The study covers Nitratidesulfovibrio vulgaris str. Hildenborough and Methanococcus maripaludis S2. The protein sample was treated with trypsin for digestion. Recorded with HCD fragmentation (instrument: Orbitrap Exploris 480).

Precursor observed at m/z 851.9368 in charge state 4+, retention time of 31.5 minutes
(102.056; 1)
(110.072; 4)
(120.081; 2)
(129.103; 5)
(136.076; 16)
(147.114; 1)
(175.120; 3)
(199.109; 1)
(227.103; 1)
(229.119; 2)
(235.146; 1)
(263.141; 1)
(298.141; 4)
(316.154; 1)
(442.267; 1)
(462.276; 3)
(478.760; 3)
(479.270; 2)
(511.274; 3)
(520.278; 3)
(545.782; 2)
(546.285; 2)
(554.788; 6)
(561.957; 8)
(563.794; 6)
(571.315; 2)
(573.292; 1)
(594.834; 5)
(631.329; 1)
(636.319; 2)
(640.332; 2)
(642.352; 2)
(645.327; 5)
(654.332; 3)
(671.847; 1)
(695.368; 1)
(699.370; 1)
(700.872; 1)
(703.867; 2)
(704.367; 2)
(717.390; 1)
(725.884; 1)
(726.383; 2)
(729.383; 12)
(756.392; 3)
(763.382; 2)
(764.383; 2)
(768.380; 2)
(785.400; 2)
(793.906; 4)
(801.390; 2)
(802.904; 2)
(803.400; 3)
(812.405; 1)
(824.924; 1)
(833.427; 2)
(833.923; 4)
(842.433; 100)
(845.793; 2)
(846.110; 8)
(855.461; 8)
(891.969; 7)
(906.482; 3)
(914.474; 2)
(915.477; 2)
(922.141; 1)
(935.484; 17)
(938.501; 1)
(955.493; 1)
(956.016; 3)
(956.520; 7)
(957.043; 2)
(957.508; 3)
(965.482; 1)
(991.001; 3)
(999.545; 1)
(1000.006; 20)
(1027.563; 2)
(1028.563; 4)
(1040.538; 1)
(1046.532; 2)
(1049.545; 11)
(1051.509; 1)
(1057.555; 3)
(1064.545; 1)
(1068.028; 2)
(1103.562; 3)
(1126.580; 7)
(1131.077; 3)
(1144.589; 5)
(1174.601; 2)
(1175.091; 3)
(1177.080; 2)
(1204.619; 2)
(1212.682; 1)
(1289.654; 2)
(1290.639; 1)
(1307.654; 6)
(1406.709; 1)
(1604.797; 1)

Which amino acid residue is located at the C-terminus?
It is arginine (R).

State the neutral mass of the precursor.
3403.718 Da, found by subtracting 1.00728 from the m/z and multiplying the difference by 4.

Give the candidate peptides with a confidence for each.
KALEEAGGVTTSYVESVPEGPDSERVILNMAR (high)

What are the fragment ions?
| m/z | ion |
|---|---|
| 842.433 | y15++ |
| 1000.006 | y18++ |
| 935.484 | y17++ |
| 136.076 | immonium Y |
| 729.383 | y13++ |
| 1049.545 | y19++ |
| 855.461 | b9 |
| 561.957 | y15+++ |
| 956.520 | b10 |
| 891.969 | y16++ |
| 1126.580 | b12-H2O |
| 1307.654 | b13 |
| 563.794 | b12-H2O++ |
| 1144.589 | b12 |
| 594.834 | y10++ |
| 645.327 | b13-H2O++ |
| 833.923 | y15-NH3++ |
| 298.141 | VES-H2O internal |
| 793.906 | y14++ |
| 991.001 | y18-H2O++ |
| 520.278 | b11-H2O++ |
| 756.392 | b8 |
| 175.120 | y1 |
| 1131.077 | y20++ |
| 1057.555 | b11 |
| 803.400 | b16-NH3++ |
| 654.332 | b13++ |
| 478.760 | b10++ |
| 704.367 | b14++ iso1 |
| 802.904 | b16-H2O++ |
| 703.867 | b14++ |
| 642.352 | b6 |
| 833.427 | y15-H2O++ |
| 1289.654 | b13-H2O |
| 768.380 | b15++ |
| 229.119 | VE internal |
| 571.315 | b5 |
| 1174.601 | y21++ |
| 785.400 | y14-NH3++ |
| 442.267 | b4 |
| 235.146 | YV-CO internal |
| 965.482 | b19-H2O++ |
| 102.056 | immonium E |
| 227.103 | PE internal |
| 700.872 | y12++ |
| 699.370 | b7 |
| 1406.709 | b14 |
| 1040.538 | b11-NH3 |
| 199.109 | PE-CO internal |
| 316.154 | VES internal |
| 1290.639 | b13-NH3 |
| 1604.797 | b16-H2O |
| 263.141 | YV internal |
| 938.501 | b10-H2O |
Another precursor seems to contribute: FRPGDEVIIPSHTFTASAYPFAK (3+), giving y1 147.114, y4 462.276, b7 801.390, b8 914.474, y9 955.493, b9 1027.563